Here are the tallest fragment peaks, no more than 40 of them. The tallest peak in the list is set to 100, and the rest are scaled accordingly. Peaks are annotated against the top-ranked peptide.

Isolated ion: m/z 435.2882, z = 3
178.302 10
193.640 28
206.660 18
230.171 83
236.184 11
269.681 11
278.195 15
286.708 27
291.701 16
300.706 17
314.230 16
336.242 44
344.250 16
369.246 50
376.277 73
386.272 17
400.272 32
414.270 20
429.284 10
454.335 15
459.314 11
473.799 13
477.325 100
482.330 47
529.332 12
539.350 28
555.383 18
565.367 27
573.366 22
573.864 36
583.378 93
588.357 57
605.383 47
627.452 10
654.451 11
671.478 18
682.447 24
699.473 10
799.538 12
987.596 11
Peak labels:
376.277 → y1+ +K[TMT6plex]
477.325 → y2+ +T
605.383 → y3+ +Q
386.272 → b1+ +[TMT6plex]-R
193.640 → b1++
300.706 → b3++ +LT
699.473 → b4+ +V
414.270 → b5++ +Q
459.314 → y2-H2O+
588.357 → y3-NH3+
482.330 → b2-NH3+
583.378 → b3-NH3+
291.701 → b3-H2O++
682.447 → b4-NH3+
671.478 → a4+
429.284 → precursor-H2O+++
230.171 → whole tag
Peptide: [TMT6plex]-RLTVQTK[TMT6plex]
Confidence: high, 99%
Calculated mass: 1302.8389 Da | Matched intensity: 59% | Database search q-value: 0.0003 | Protein match: Spectrin beta chain, non-erythrocytic 1 (Sptbn1, Q62261) | Position in protein: 1460-1466 | Neutral mass: 1302.843 Da | Residues whose order the peaks leave open: L2-T3

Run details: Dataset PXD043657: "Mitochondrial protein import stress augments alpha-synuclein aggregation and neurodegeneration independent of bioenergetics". The sample is from Mus musculus. The proteins underwent trypsin digestion. Spectrometer: Orbitrap Fusion Lumos.